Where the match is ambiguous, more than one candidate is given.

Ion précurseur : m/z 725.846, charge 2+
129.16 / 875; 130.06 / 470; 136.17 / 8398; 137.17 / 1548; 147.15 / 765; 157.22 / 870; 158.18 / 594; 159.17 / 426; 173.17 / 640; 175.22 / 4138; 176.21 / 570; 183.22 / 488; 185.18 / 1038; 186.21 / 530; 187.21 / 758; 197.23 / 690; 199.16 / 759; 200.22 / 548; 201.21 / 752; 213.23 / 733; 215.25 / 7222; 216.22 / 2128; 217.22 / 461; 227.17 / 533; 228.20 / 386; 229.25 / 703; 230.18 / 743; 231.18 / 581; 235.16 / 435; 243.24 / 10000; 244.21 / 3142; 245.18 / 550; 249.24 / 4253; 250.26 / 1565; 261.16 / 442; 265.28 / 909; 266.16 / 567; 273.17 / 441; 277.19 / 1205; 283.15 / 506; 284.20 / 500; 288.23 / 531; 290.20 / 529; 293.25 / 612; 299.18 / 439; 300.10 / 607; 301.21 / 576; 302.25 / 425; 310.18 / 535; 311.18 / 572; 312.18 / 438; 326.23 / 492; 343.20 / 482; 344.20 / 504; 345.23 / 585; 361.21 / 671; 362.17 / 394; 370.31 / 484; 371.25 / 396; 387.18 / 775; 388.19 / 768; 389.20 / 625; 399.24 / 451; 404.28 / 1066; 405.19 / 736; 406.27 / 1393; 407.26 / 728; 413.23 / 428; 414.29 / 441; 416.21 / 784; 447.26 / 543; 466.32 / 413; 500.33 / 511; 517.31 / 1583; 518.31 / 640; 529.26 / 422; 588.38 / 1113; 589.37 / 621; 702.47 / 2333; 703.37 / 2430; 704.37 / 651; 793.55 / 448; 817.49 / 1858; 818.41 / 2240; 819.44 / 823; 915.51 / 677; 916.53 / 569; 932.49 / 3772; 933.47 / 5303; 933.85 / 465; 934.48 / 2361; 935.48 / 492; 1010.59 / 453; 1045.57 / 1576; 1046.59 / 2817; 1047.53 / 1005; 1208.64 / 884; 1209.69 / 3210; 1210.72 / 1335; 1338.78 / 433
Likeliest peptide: LEYIDDNALNDR (0.99)
Chemical formula: C61H95N17O24; Theoretical neutral mass: 1449.6736 Da; Bond coverage: 10 of 11; Stretches of unproven order: L1-E2
Peak identities: imm(Y) 136.17; y1-H2O 157.22; y1 175.22; a2 215.25; b2 243.24; y2-NH3 273.17; y2 290.20; y3 404.28; b3 406.27; y4-NH3 500.33; y4 517.31; y4 isotope 518.31; y5 588.38; y6 702.47; y7 817.49; y8-NH3 915.51; y8 932.49; y9 1045.57; y10 1208.64

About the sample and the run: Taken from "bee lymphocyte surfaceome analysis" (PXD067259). The sample is from Apis mellifera. The study maps the cell surface proteome (surfaceome) of honey bee hemocytes to catalogue proteins that mediate immune cell interactions. Hemocytes were shaved with trypsin to release surface peptides, which were analysed by shotgun proteomics alongside transcriptomics. Conditions of this sample: material: hemocytes; extract: cell-surface tryptic shaving peptides. Digestion was done with trypsin. Instrument and fragmentation method: Orbitrap Exploris 240, HCD. MS2 resolution: low (0.5 m/z tolerance).